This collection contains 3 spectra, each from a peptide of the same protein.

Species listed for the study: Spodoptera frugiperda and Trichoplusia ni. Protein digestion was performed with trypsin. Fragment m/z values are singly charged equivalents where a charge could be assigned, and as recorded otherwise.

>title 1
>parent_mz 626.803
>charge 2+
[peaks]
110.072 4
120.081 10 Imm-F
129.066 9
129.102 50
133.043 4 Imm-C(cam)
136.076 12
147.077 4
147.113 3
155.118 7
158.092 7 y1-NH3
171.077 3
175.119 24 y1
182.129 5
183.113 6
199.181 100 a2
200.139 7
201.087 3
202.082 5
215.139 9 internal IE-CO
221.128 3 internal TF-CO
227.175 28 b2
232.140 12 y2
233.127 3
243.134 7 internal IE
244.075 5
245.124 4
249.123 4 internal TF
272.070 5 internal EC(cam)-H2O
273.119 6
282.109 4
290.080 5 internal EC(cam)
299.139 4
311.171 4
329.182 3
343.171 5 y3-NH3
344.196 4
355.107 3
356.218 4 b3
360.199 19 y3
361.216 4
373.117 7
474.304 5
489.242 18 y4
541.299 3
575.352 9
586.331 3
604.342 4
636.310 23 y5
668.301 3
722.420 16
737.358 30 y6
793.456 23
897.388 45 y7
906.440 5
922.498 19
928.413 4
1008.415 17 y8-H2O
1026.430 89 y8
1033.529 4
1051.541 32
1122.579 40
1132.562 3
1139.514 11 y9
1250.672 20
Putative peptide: IIEC(cam)TFEQGR
Confidence in the match: very high
Lower-ranked matches: none

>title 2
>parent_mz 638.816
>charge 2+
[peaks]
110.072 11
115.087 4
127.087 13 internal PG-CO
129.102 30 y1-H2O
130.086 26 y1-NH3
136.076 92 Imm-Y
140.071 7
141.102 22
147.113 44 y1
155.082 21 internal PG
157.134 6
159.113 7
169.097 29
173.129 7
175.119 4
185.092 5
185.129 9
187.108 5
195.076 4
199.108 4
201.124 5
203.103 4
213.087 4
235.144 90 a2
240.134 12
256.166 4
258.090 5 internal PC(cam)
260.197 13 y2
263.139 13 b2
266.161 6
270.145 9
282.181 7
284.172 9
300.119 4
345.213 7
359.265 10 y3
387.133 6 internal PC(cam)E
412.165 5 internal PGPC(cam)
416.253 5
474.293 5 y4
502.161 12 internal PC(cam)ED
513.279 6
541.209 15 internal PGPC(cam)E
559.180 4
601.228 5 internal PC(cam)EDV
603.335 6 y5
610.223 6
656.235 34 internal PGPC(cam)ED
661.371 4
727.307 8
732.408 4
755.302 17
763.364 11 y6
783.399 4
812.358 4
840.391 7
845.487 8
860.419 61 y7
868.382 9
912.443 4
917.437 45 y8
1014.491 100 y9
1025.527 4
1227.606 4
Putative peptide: YVPGPC(cam)EDVLK
Confidence in the match: very high
Lower-ranked matches: none

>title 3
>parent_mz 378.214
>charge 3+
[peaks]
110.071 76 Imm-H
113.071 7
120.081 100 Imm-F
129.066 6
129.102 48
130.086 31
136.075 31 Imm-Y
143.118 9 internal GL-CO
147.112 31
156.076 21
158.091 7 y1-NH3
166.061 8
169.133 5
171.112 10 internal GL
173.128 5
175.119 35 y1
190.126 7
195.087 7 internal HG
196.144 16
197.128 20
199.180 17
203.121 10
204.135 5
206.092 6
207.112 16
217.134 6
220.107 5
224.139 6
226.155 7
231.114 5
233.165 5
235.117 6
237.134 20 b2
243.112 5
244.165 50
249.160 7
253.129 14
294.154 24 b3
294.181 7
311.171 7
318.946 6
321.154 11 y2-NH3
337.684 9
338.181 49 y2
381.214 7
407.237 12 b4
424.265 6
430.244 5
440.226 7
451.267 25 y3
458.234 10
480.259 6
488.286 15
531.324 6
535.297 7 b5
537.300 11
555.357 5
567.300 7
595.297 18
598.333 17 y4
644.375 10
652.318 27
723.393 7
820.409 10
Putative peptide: VHGLQFLYR
Confidence in the match: very high
Lower-ranked matches: none

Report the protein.
mRNA-capping enzyme (LOC118281851, A0A2H1VYM1, Spodoptera frugiperda).

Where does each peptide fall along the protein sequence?
VHGLQFLYR (326-334), YVPGPCEDVLK (454-464), IIECTFEQGR (520-529).

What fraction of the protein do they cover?
30 of 588 residues covered (5%).